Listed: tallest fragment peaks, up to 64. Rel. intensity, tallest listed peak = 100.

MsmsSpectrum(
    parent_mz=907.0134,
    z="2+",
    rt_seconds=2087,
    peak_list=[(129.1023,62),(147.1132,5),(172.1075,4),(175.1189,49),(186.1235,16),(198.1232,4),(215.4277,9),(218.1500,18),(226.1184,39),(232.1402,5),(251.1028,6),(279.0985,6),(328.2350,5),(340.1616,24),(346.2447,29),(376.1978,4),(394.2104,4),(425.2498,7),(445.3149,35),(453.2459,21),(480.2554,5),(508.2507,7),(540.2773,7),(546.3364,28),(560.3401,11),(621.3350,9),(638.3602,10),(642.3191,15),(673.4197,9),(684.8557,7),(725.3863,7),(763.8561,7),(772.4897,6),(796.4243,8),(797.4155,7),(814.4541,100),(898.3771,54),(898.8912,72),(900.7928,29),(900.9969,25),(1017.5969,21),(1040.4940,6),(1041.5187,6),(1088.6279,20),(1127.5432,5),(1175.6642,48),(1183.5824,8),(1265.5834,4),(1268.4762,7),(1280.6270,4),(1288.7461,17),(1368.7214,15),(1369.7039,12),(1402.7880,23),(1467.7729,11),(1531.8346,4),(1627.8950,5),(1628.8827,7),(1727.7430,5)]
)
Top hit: GKPQNLSASASVLDVKAK, probability 0.99
Formula: C78H137N23O26 | Monoisotopic mass: 1812.0105 Da | Precursor mass error: +1.0 ppm | Matched intensity: 61% | Protein's organism: Mus musculus | Measured neutral mass: 1812.012 Da
Fragment annotation:
y1 +K 147.1132
y2 +A 218.1500
y3 +K 346.2447
y4 +V 445.3149
y5 +D 560.3401
y6 +L 673.4197
y7 +V 772.4897
y10 +SAS 1017.5969
y11 +A 1088.6279
y12 +S 1175.6642
y13 +L 1288.7461
y14 +N 1402.7880
y16 +PQ 1627.8950
y16++ 814.4541
b2 +GK 186.1235
b6 638.3602
b7 +S 725.3863
b8 +A 796.4243
b11 +SAS 1041.5187
b14 +VLD 1368.7214
b14++ 684.8557
b15 +V 1467.7729
y1-H2O 129.1023
y3-H2O 328.2350
b4-NH3 394.2104
b5-NH3 508.2507
b6-NH3 621.3350
internal-PQ-CO 198.1232
internal-PQ 226.1184
internal-PQN 340.1616
internal-PQNL 453.2459
internal-PQNLS 540.2773

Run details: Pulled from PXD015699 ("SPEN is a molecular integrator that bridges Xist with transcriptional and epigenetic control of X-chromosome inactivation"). The sample comes from Mus musculus. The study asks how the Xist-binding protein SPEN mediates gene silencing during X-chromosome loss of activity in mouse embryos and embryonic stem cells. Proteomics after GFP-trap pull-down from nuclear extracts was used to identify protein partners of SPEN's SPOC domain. Sample details: material: nuclear extract; extract: GFP-trap immunoprecipitate. Peptides were generated by digestion with trypsin. MS/MS on Q Exactive HF-X, fragmentation by HCD.